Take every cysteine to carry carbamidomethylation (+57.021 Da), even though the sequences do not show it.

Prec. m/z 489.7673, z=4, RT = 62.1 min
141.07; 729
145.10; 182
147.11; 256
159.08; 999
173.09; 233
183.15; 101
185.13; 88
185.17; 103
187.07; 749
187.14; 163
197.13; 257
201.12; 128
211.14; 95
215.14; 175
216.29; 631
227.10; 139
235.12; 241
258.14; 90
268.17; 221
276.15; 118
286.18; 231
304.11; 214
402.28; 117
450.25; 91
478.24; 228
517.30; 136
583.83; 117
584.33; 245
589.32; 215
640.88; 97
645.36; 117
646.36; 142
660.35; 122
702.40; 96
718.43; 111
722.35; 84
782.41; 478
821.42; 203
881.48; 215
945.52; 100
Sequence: RSSFLSVPHWIEDVRK
Estimated probability: 90%
Mods: none
Monoisotopic mass: 1955.0377 Da
Precursor error: +1.2 ppm
Matched intensity: 13%
Bond coverage: 6 of 15
Source protein: RAB43, member RAS onco family (RAB43, A0A3Q1M591)
Position in protein: 101-116
Measured neutral mass: 1955.040 Da
Stretches of unproven order: R1-F4, L5-H9, W10-I11, V14-R15
Assigned peaks: y(1) at 147.11; y(3) at 402.28; a(4) at 450.25; b(4) at 478.24; y(4) at 517.30; y(5) at 646.36; b(6)-H2O at 660.35; y(7) at 945.52

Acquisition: The sample derives from Bos taurus. The study asks how an enhanced plane of nutrition in early life affects the anterior pituitary proteome of heifer calves. Calves were fed a high or moderate plane of nutrition from 3 to 21 weeks of age. Anterior pituitary tissue was then harvested for label-free proteomics. Enzyme used for proteolysis: trypsin. Spectra were acquired by HCD fragmentation; the instrument was Q Exactive HF.